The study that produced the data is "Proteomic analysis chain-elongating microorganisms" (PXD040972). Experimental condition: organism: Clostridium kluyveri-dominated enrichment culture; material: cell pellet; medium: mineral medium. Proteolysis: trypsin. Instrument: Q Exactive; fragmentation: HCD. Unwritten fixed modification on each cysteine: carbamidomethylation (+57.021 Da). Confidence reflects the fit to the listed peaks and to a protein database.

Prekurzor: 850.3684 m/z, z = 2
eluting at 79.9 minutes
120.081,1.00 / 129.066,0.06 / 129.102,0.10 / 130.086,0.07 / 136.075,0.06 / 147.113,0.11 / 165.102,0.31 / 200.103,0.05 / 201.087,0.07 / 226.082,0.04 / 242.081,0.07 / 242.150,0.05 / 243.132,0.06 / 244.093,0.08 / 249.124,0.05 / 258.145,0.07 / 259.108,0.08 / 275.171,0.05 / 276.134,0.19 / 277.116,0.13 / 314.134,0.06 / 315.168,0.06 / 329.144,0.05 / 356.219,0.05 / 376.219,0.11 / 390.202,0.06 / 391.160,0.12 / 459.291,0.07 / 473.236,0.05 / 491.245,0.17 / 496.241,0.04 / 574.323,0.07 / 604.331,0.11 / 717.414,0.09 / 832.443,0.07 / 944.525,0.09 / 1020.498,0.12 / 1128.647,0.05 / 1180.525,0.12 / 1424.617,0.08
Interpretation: FQDECGMDLLDTQK, very high, 99%
Theoretical neutral mass: 1698.7229 Da
Precursor mass error: -0.4 ppm
Matched intensity: 64%
Bond coverage: 11 of 13
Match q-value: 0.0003
Peak labels: 120.081 -> immonium F, 129.102 -> y1-H2O, 130.086 -> y1-NH3, 147.113 -> y1, 244.093 -> int(QD), 258.145 -> y2-NH3, 259.108 -> b2-NH3, 275.171 -> y2, 276.134 -> b2, 376.219 -> y3, 391.160 -> b3, 473.236 -> y4-H2O, 491.245 -> y4, 604.331 -> y5, 717.414 -> y6, 832.443 -> y7, 1020.498 -> y9, 1180.525 -> y10, 1424.617 -> y12